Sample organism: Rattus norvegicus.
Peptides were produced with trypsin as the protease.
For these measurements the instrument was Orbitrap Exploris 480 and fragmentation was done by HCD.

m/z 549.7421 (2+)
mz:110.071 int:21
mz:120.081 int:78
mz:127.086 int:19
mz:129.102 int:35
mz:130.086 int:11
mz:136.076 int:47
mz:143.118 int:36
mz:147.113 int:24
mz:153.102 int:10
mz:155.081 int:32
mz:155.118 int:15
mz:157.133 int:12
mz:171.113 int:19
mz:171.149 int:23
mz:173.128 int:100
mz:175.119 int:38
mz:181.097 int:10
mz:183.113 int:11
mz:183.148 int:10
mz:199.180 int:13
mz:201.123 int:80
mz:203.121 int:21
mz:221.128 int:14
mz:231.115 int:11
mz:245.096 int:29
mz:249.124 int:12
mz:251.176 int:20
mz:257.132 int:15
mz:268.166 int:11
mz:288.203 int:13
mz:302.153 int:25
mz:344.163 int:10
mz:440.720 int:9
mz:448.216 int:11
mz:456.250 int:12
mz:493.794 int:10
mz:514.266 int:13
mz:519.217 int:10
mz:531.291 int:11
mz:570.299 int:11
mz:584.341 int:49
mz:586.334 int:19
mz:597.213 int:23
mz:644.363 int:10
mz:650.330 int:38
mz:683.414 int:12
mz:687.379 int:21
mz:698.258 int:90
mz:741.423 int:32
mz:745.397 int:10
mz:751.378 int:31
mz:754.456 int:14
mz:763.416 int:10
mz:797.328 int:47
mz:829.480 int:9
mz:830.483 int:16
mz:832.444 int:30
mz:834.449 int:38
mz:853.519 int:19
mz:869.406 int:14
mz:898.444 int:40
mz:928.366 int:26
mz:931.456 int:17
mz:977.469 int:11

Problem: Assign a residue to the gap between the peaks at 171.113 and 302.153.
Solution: That is a gap of 131.040, so it matches methionine (M) (residue mass 131.040).

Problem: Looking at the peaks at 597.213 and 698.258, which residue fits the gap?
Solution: gap=101.045; residue=threonine (T); residue mass=101.048

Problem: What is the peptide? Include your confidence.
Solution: GLMVTC[Methylthio]GTDR
Est. probability: 99%

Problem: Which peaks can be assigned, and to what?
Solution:
a2+ 143.118
b2-H2O+ 153.102
b2+ 171.113
y1+ 175.119
b3+ 302.153
y4+ 448.216
y5+ 597.213
y6+ 698.258
y7+ 797.328
y8+ 928.366

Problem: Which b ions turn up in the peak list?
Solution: b2 and b3.

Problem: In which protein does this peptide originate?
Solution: WD repeat and FYVE domain-containing protein 1 (Wdfy1, A0A0G2K3L8), residues 379 to 388.

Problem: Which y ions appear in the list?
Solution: y1, y4, y5, y6, y7 and y8.

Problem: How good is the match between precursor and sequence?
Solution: Theoretical m/z = 549.7407, thus error = +2.6 ppm.